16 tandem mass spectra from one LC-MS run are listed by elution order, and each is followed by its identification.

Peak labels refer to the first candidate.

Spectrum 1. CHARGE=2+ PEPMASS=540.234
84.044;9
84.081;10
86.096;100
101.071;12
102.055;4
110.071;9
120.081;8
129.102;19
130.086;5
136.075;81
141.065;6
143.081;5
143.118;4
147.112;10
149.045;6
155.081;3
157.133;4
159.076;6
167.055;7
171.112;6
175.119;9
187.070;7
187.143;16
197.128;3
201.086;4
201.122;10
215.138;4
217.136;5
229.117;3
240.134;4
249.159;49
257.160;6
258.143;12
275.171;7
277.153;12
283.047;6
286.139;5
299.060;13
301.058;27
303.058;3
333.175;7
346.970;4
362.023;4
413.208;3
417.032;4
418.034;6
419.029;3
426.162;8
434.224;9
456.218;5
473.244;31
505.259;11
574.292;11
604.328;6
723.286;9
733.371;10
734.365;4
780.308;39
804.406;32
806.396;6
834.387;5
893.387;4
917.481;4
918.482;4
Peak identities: imm. L/I 86.096 | a(2) 159.076 | y(1) 175.119 | b(2) 187.070 | internal DIG 286.139 | y(5)-NH3 456.218 | y(5) 473.244 | y(6) 574.292 | y(7) 723.286 | y(8) 780.308 | y(9) 893.387
Best match: ADIGC[+45.9877]TPGSGR [90%]
Protein: Complement C3 (C3, Q2UVX4)
Probably mixed in: YLAEVATGEK (2+, m/z 540.78): y(1) 147.112 | b(2) 277.153 | y(3) 333.175 | y(4) 434.224 | y(5) 505.259 | y(6) 604.328 | y(7) 733.371 | y(8) 804.406

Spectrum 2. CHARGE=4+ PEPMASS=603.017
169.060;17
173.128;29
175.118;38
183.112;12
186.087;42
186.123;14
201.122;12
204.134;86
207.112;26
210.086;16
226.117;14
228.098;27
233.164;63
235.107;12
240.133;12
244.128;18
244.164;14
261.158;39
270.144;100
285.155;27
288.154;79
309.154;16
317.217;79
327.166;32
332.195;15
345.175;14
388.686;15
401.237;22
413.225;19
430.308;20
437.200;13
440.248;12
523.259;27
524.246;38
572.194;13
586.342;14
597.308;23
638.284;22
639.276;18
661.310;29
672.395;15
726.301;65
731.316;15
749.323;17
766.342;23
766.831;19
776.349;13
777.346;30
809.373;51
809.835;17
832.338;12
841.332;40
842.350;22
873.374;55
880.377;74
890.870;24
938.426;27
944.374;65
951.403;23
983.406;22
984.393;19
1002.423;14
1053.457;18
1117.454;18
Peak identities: y(1) 175.118 | b(3)-H2O 226.117 | b(3) 244.128 | internal STV-H2O 270.144 | internal VGQ 285.155 | internal STV 288.154 | b(4)-H2O 327.166 | b(4) 345.175 | y(3) 413.225 | y(7)^2 437.200 | y(5)-CH4SO 597.308 | b(13)-NH3^2 638.284 | y(5) 661.310 | y(12)^2 731.316 | y(13)^2 766.831 | y(14)-H2O^2 832.338 | y(14)^2 841.332 | y(7) 873.374 | y(15)^2 890.870 | y(8)-CH4SO 938.426 | y(17)-CH4SO^2 951.403 | y(17)^2 983.406 | y(8) 1002.423 | y(9)-CH4SO 1053.457 | y(9) 1117.454
Best match: VGSTVGQVC[+45.9877]ATDKDEPDTM[+15.9949]HTR [90%]
Probably mixed in: FLAM[Oxidation]SDAYDR (2+, m/z 602.77): b(2) 261.158 | b(3) 332.195 | y(4) 524.246 | y(5) 639.276 | y(6) 726.301 | y(8) 944.374

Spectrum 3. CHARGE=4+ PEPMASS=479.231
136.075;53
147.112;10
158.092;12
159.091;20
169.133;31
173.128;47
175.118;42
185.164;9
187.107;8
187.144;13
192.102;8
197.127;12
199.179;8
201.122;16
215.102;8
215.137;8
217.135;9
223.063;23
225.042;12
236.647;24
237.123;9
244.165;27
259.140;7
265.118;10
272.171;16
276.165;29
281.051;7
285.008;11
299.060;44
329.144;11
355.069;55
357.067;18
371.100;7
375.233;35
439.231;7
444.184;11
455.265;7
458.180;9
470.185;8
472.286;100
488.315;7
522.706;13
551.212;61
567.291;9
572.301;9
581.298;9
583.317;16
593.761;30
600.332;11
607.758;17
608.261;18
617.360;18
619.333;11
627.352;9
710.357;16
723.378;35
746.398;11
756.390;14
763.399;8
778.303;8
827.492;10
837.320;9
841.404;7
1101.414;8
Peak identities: imm. Y 136.075 | y(1)-NH3 158.092 | y(1) 175.118 | y(4)^2 236.647 | a(2) 237.123 | y(2)-NH3 259.140 | b(2) 265.118 | y(2) 276.165 | y(3) 375.233 | y(4)-NH3 455.265 | b(7)^2 458.180 | y(4) 472.286 | b(8)^2 522.706 | b(9)^2 551.212 | y(5)-H2O 583.317 | b(10)^2 607.758 | b(10)^2 13C 608.261 | b(6) 778.303 | b(9) 1101.414
Best match: YTC[+45.9877]HVQHEGLVEPVTR [90%]

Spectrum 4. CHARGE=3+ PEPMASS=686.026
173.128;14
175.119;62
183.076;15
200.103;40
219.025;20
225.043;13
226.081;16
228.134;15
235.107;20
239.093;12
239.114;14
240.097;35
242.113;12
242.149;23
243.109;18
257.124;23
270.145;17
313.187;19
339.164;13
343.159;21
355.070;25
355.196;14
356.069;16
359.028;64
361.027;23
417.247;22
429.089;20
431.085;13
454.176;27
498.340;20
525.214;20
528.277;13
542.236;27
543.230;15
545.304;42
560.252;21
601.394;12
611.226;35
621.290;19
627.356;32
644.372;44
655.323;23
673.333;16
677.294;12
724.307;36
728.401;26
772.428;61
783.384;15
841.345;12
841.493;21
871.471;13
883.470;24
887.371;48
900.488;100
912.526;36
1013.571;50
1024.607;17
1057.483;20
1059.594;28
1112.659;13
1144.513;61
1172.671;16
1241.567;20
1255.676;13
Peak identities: y(1) 175.119 | internal QV 228.134 | b(2)-H2O 239.114 | b(2)-NH3 240.097 | internal LQ 242.149 | internal QN 243.109 | b(2) 257.124 | y(3) 417.247 | y(4)-NH3 528.277 | b(5)-H2O 542.236 | y(4) 545.304 | b(5) 560.252 | y(5) 644.372 | b(6)-H2O 655.323 | b(6) 673.333 | y(6) 772.428 | b(7)-H2O 783.384 | y(7)-NH3 883.470 | y(7) 900.488 | y(8) 1013.571 | y(10) 1255.676
Best match: QQMTALQNQLQQVQLER [99%]
Protein: Golgin A3 (GOLGA3, A0A8C0PBI3); Order not shown by the fragments: M3-A5, N8-Q9, L15-E16
Probably mixed in: AQLFALTGVQPAR (2+, m/z 686.39): b(2) 200.103 | b(3) 313.187 | y(6) 627.356 | y(7) 728.401 | y(8) 841.493 | y(9) 912.526 | y(10) 1059.594 | y(11) 1172.671

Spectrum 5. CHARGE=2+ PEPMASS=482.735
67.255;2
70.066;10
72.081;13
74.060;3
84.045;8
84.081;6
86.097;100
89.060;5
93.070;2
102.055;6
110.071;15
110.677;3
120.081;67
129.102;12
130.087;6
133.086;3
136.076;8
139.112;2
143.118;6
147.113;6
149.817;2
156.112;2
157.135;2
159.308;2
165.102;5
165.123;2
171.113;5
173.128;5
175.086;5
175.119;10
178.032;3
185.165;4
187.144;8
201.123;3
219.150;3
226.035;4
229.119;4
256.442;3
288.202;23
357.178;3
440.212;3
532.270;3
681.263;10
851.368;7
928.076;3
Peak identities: imm. E-H2O 84.045 | imm. L/I 86.097 | imm. E 102.055 | a(2) 143.118 | b(2) 171.113 | y(1) 175.119 | internal DL-CO 201.123 | internal DL 229.119 | y(2) 288.202 | y(4) 532.270 | y(5) 681.263 | y(7) 851.368
Best match: LGLC[+45.9877]EDLR [90%]
Protein: Integrin beta (ITGB4, A0A8C0M6I2)

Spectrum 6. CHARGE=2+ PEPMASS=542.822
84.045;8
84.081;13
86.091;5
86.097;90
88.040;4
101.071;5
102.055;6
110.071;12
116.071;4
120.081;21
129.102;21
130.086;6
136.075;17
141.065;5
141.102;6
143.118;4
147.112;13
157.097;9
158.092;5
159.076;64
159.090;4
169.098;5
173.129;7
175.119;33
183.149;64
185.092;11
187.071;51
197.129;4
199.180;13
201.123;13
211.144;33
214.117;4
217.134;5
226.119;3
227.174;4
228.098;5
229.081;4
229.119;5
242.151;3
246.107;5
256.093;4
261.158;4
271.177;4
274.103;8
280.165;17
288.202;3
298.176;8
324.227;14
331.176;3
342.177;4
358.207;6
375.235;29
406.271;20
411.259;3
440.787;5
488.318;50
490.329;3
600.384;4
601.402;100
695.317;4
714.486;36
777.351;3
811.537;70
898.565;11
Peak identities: imm. L/I 86.097 | a(1) 88.040 | internal SP-CO 157.097 | y(1)-NH3 158.092 | a(2) 159.076 | internal IS-CO 173.129 | y(1) 175.119 | internal PI-CO 183.149 | internal SP 185.092 | b(2) 187.071 | internal IL-CO 199.180 | internal IS 201.123 | internal PI 211.144 | internal IL 227.174 | a(3) 246.107 | b(3)-H2O 256.093 | y(2)-NH3 271.177 | b(3) 274.103 | internal SPI-H2O 280.165 | y(2) 288.202 | internal SPI 298.176 | internal PIL 324.227 | y(3)-NH3 358.207 | y(3) 375.235 | y(7)^2 406.271 | internal SPIL 411.259 | y(8)-H2O^2 440.787 | y(4) 488.318 | y(5) 601.402 | y(6) 714.486 | y(7) 811.537 | y(8) 898.565
Best match: DASPILISLR [99%]
Order not shown by the fragments: D1-A2

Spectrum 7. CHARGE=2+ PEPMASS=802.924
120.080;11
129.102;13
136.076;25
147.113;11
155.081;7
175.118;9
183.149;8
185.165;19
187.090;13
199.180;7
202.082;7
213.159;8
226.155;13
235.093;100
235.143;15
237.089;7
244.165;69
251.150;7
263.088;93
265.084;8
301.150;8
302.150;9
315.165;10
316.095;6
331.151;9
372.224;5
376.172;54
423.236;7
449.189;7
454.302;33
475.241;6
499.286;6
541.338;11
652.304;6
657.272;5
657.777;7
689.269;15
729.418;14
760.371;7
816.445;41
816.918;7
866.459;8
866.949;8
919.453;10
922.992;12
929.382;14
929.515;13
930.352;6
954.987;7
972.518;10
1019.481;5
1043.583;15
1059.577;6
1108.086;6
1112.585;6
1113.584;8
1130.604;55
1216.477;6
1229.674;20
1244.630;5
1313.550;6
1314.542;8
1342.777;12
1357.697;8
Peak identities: y(1)-H2O 129.102 | y(1) 147.113 | internal LV-CO 185.165 | internal SN 202.082 | internal LV 213.159 | y(2)-H2O 226.155 | a(2) 235.093 | y(2) 244.165 | b(2) 263.088 | internal VSN 301.150 | internal SNL 315.165 | b(3) 376.172 | y(4) 454.302 | b(4) 475.241 | y(5) 541.338 | y(7) 729.418 | y(8) 816.445 | y(10) 1043.583 | y(11)-H2O 1112.585 | y(11)-NH3 1113.584 | y(11) 1130.604 | y(12) 1229.674
Best match: C[+45.9877]ILVSNLSSTSPIPK [90%]

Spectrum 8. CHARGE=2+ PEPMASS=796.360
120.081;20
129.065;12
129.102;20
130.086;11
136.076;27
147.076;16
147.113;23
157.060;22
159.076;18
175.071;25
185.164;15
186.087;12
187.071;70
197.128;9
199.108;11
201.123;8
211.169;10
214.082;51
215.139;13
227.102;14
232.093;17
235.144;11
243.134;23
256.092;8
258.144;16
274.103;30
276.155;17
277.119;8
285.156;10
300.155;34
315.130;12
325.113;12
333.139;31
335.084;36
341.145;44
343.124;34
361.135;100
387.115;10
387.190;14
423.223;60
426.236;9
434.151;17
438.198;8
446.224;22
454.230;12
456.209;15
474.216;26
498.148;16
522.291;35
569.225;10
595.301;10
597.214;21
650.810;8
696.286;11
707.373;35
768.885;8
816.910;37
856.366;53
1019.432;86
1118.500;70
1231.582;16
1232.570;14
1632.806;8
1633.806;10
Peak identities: imm. F 120.081 | y(1)-H2O 129.102 | y(1)-NH3 130.086 | imm. Y 136.076 | a(2) 147.076 | y(1) 147.113 | b(2)-H2O 157.060 | internal GE-CO 159.076 | b(2) 175.071 | internal GQ 186.087 | internal GE 187.071 | b(3)-H2O 214.082 | internal EI-CO 215.139 | b(3) 232.093 | internal EI 243.134 | internal SGE-H2O 256.092 | y(2)-H2O 258.144 | internal SGE 274.103 | y(2) 276.155 | internal FE 277.119 | internal GQV 285.156 | internal GEI 300.155 | a(4) 333.139 | internal C[+45.9877]GQ 335.084 | b(4)-H2O 343.124 | b(4) 361.135 | internal SGEI 387.190 | y(3) 423.223 | internal C[+45.9877]GQV 434.151 | a(5) 446.224 | b(5)-H2O 456.209 | b(5) 474.216 | internal YC[+45.9877]GQ 498.148 | y(4) 522.291 | y(6) 707.373 | y(7) 856.366 | y(8) 1019.432 | y(9) 1118.500 | y(10) 1231.582
Best match: SSGEIVYC[+45.9877]GQVFEK [90%]

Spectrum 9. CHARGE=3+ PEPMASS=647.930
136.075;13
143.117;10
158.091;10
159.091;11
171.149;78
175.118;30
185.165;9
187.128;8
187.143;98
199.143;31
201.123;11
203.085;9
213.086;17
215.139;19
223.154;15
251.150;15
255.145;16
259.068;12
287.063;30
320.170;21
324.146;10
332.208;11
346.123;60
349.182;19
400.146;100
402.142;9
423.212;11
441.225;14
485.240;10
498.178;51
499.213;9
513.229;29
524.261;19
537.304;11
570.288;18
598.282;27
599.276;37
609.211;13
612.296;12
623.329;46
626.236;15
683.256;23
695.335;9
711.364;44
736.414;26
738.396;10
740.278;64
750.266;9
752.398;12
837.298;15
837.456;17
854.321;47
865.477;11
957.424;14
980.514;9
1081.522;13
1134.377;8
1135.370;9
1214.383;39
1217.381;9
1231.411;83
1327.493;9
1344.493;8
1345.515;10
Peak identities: y(1)-NH3 158.091 | a(2) 171.149 | y(1) 175.118 | b(2) 199.143 | internal HL-CO 223.154 | internal HL 251.150 | internal C[+45.9877]H-CO 259.068 | internal C[+45.9877]H 287.063 | y(3) 349.182 | internal IC[+45.9877]H 400.146 | y(4) 498.178 | internal VIC[+45.9877]H 499.213 | internal IC[+45.9877]HL 513.229 | a(5) 570.288 | b(5) 598.282 | y(5)-NH3 609.211 | y(5) 626.236 | y(6) 683.256 | b(6) 711.364 | y(7) 740.278 | y(8)-NH3 837.298 | y(8) 854.321 | y(11)-NH3 1214.383 | y(11) 1231.411 | y(12) 1344.493
Best match: VVIC[+45.9877]HLPC[+45.9877]MNGGQC[+45.9877]SSR [90%]

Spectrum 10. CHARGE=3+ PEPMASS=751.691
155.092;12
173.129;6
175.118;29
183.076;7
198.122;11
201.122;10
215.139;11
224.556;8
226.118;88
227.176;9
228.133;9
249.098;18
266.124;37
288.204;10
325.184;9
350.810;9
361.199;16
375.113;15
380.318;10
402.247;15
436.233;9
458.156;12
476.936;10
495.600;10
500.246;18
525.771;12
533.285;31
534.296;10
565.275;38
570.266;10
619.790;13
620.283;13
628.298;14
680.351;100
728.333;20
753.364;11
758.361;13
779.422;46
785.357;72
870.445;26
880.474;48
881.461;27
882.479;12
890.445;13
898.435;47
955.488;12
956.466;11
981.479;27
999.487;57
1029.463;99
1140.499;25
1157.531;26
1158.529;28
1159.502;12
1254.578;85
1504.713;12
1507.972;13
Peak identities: internal TV-CO 173.129 | y(1) 175.118 | internal PQ-CO 198.122 | internal TV 201.122 | internal LT 215.139 | internal PQ 226.118 | internal NL 228.133 | b(2)-NH3 249.098 | b(2) 266.124 | y(2) 288.204 | b(3)-H2O 361.199 | internal PQC[+45.9877] 375.113 | y(3) 402.247 | b(4) 436.233 | b(9)^2 500.246 | y(4) 533.285 | b(5) 565.275 | y(9)-H2O^2 570.266 | y(5) 680.351 | b(6) 728.333 | y(6) 779.422 | b(7) 785.357 | a(8) 870.445 | y(7) 880.474 | b(8) 898.435 | b(9)-H2O 981.479 | b(9) 999.487 | y(8) 1029.463 | y(9)-NH3 1140.499 | y(9) 1157.531 | y(9) 13C 1158.529 | y(10) 1254.578
Best match: HQLGEYGLTPQC[+45.9877]TVFMNLR [90%]

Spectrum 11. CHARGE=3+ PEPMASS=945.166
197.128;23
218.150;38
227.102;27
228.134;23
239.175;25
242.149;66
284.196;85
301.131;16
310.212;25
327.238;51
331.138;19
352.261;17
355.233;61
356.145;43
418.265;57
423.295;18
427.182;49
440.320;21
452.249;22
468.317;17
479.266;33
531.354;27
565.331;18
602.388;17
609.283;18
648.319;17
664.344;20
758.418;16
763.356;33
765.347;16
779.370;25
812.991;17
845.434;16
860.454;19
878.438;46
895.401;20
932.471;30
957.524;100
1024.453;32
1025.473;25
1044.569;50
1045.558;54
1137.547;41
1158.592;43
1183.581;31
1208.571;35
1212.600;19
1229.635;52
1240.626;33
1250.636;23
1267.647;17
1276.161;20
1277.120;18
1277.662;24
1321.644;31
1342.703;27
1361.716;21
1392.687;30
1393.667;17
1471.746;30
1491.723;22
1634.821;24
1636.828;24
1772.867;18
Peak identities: y(2) 218.150 | internal PE 227.102 | internal LN 228.134 | internal GLA 242.149 | b(3) 284.196 | internal HY 301.131 | a(4) 327.238 | b(4) 355.233 | internal PEE 356.145 | y(4) 418.265 | internal PEEA 427.182 | a(5) 440.320 | b(5) 468.317 | y(9)^2 479.266 | y(5) 531.354 | b(6)-NH3 565.331 | y(6) 602.388 | y(9) 957.524 | y(10) 1044.569 | b(10)-NH3 1045.558 | y(11) 1158.592 | y(21)^2 1183.581 | y(12)-NH3 1212.600 | y(12) 1229.635 | y(13) 1342.703 | y(14) 1471.746 | y(15) 1634.821
Best match: LGLALNFSVFHYEIANSPEEAISLAK [99%]
Protein: Stratifin (SFN, A0A8C0N3J1); Order not shown by the fragments: L1-L3, N6-H11, P18-E20, S23-L24, A25-K26

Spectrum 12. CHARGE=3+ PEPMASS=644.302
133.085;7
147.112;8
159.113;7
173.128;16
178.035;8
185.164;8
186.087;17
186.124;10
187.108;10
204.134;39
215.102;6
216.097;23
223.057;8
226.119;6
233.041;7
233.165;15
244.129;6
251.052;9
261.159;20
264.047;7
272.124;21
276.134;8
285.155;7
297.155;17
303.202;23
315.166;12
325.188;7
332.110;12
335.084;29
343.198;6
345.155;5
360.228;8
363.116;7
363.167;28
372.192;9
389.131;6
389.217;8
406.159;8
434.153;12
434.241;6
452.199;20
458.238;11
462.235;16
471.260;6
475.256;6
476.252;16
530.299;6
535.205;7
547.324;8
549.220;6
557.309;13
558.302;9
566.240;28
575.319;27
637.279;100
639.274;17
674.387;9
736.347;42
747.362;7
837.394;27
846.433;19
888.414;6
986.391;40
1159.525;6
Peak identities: y(1) 147.112 | a(2) 159.113 | internal AN 186.087 | y(2)-H2O 186.124 | b(2) 187.108 | y(2) 204.134 | internal VD 215.102 | internal SQ 216.097 | internal C[+45.9877]T-CO 223.057 | internal C[+45.9877]T-H2O 233.041 | internal FL-CO 233.165 | internal C[+45.9877]T 251.052 | internal FL 261.159 | internal NC[+45.9877] 264.047 | internal VDG 272.124 | internal QF 276.134 | internal VAN 285.155 | b(3)-H2O 297.155 | y(3) 303.202 | b(3) 315.166 | internal ANC[+45.9877] 335.084 | internal SQF-H2O 345.155 | internal FLV 360.228 | internal NC[+45.9877]V 363.116 | internal SQF 363.167 | internal QFL 389.217 | internal VANC[+45.9877] 434.153 | a(4) 434.241 | y(4) 452.199 | b(4) 462.235 | internal FLVD 475.256 | internal SQFL 476.252 | a(5) 547.324 | y(5)-NH3 549.220 | b(5)-H2O 557.309 | y(5) 566.240 | b(5) 575.319 | y(6) 637.279 | b(6) 674.387 | y(7) 736.347 | y(8) 837.394 | b(8) 846.433 | y(9) 986.391
Best match: VSQFLVDGVC[+45.9877]TVANC[+45.9877]VGK [90%]
Protein: Spartin (SPART, A0A8C0S5V0)

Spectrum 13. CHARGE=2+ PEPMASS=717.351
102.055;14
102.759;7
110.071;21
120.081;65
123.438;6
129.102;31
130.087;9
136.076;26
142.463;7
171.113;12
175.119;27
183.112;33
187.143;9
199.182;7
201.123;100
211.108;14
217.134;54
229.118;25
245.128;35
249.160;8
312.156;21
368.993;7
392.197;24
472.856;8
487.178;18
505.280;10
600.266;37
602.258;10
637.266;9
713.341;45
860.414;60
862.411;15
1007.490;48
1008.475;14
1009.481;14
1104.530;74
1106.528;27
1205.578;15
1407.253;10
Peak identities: a(1) 102.055 | imm. F 120.081 | imm. Y 136.076 | y(1) 175.119 | a(2) 201.123 | b(2)-H2O 211.108 | internal PF-CO 217.134 | b(2) 229.118 | internal PF 245.128 | b(3)-H2O 312.156 | internal PFF 392.197 | y(3) 487.178 | internal PFFI 505.280 | y(4) 600.266 | y(5) 713.341 | y(6) 860.414 | y(7) 1007.490 | y(8) 1104.530 | y(9) 1205.578
Best match: EVTPFFIIYC[+45.9877]R [90%]

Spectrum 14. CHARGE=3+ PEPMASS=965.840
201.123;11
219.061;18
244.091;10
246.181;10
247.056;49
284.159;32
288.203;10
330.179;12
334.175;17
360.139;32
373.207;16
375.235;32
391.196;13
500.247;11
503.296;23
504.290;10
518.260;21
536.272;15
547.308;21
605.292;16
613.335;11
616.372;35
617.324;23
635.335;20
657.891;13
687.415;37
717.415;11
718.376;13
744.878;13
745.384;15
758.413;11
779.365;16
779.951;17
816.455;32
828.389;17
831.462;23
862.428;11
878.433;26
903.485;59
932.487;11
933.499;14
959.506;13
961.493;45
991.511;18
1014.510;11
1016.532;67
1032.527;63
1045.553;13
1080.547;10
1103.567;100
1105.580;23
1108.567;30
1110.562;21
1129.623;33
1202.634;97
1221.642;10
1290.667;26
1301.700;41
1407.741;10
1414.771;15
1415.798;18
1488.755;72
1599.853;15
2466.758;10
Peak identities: y(2) 246.181 | internal SVP 284.159 | b(3) 334.175 | internal PC[+45.9877]I 360.139 | b(4) 391.196 | b(5) 504.290 | y(5) 547.308 | y(12)-NH3^2 613.335 | y(7) 717.415 | y(14)^2 744.878 | y(14)^2 13C 745.384 | y(8) 831.462 | b(8) 862.428 | a(9) 933.499 | y(9) 959.506 | b(9) 961.493 | y(10) 1016.532 | b(10) 1108.567 | y(11) 1129.623 | b(11) 1221.642 | b(12)-H2O 1290.667 | b(13) 1407.741 | y(14) 1488.755
Best match: GLYGIKDDVFLSVPC[+45.9877]ILGQNGISDVVK [90%]

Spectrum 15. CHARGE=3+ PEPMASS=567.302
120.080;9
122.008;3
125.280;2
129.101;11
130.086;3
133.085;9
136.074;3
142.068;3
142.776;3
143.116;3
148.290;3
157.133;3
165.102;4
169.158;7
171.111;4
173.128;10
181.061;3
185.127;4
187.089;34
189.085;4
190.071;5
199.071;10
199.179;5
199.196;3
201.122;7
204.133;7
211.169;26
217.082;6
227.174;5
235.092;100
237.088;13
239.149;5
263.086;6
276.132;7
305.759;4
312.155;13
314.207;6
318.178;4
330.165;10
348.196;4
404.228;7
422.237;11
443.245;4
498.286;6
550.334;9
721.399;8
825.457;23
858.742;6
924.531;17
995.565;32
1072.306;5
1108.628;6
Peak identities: imm. F 120.080 | a(1) 122.008 | y(1)-H2O 129.101 | y(1)-NH3 130.086 | internal AV-CO 143.116 | internal IA-CO 157.133 | internal AV 171.111 | internal SL-CO 173.128 | internal IA 185.127 | internal ES-CO 189.085 | internal ES-H2O 199.071 | internal LI-CO 199.179 | internal SL 201.122 | y(2) 204.133 | internal ES 217.082 | internal LI 227.174 | a(2) 235.092 | b(2) 263.086 | internal FQ 276.132 | internal IES-H2O 312.155 | internal SLI 314.207 | internal AVF 318.178 | internal IES 330.165 | y(4)-H2O 404.228 | y(4) 422.237 | internal IESL 443.245 | y(9)^2 498.286 | y(5) 550.334 | y(7) 825.457 | y(8) 924.531 | y(9) 995.565
Best match: C[+45.9877]IESLIAVFQKFAGK [90%]

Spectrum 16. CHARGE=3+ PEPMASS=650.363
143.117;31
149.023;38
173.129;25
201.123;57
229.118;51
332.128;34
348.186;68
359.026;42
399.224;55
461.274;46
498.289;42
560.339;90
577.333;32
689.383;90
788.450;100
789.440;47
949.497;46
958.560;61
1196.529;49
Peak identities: internal VE-CO 201.123 | internal VE 229.118 | y(3) 348.186 | internal GIVE 399.224 | y(4) 461.274 | y(5) 560.339 | y(6) 689.383 | y(7) 788.450 | y(9) 958.560
Best match: FGLVFDNVVGIVEVINSK [90%]
Order not shown by the fragments: F1-V9, G10-I11, N16-K18

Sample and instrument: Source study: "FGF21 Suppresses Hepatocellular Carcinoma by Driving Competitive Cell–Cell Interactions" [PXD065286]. The analysed material came from Canis lupus familiaris. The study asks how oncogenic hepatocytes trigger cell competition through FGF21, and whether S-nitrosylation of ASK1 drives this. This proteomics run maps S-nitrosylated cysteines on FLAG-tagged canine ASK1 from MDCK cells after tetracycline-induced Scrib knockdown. The sample: strain: MDCK; material: cells; genotype: FLAG-tagged ASK1 stable expression with tetracycline-inducible Scrib shRNA; extract: biotin switch, anti-FLAG immunoprecipitation of ASK1, trypsin digest. Digestion was done with trypsin. The data come from Q Exactive.